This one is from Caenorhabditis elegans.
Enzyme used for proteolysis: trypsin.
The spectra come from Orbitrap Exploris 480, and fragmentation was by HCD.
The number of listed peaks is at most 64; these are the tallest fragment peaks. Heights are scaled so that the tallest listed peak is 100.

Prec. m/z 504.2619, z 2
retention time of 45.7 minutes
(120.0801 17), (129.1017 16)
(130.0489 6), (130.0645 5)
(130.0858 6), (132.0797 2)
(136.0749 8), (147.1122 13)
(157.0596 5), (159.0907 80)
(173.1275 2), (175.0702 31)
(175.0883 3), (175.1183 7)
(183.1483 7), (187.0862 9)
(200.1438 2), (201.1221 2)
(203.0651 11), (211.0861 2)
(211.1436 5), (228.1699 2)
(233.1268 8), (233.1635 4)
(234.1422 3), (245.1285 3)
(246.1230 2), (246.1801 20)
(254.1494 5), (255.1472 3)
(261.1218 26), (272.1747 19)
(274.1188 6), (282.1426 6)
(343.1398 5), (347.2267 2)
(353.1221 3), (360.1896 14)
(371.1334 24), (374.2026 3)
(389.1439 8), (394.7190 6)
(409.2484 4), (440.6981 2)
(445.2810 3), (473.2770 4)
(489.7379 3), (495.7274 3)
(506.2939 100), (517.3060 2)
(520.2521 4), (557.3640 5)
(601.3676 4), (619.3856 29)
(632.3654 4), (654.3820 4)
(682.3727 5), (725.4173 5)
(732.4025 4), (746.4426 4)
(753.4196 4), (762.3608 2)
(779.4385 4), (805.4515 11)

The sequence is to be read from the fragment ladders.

The uncharged mass of the precursor at m/z 504.2619 (2+) is 1006.509 Da.

Take water plus a proton (19.018) as the start and read the y series from the C-terminus:
y1 147.1122: +128.0944 = K
y2 246.1801: +99.0679 = V
y3 409.2484: +163.0683 = Y
y4 506.2939: +97.0455 = P
y5 619.3856: +113.0917 = L/I
y6 805.4515: +186.0659 = W
Going from the last y ion to the whole peptide (MH+): 202.07 = a gap consistent with A + M, or D + S

b ladder from the N-terminus, baseline proton = 1.007:
b2 203.0651: +202.0578 = a gap consistent with A + M, or D + S
b3 389.1439: +186.0788 = W

The steps fix <202.0578>WLPYVK, where a mass stands for residues that they leave open. Any L could be I.

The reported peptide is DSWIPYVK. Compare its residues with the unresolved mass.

The gap of 202.0578 is DS, calculated 202.059.
Whole peptide: calculated 1006.512 Da, measured 1006.509.

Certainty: 99%
Annotated peaks: {"y4": 506.2939, "W immonium": 159.0907, "a2": 175.0702, "y5": 619.3856, "internal PY": 261.1218, "b3-H2O": 371.1334, "y2": 246.1801, "y1-H2O": 129.1017, "internal PYV": 360.1896, "y1": 147.1122, "y6": 805.4515, "b2": 203.0651, "Y immonium": 136.0749, "b3": 389.1439, "internal PY-CO": 233.1268, "internal IP-CO": 183.1483, "y6-NH3++": 394.7190, "internal SW": 274.1188, "y1-NH3": 130.0858, "internal IP": 211.1436, "internal IPYV": 473.2770, "y3": 409.2484, "internal IPY": 374.2026, "internal SW-CO": 246.1230, "y2-H2O": 228.1699}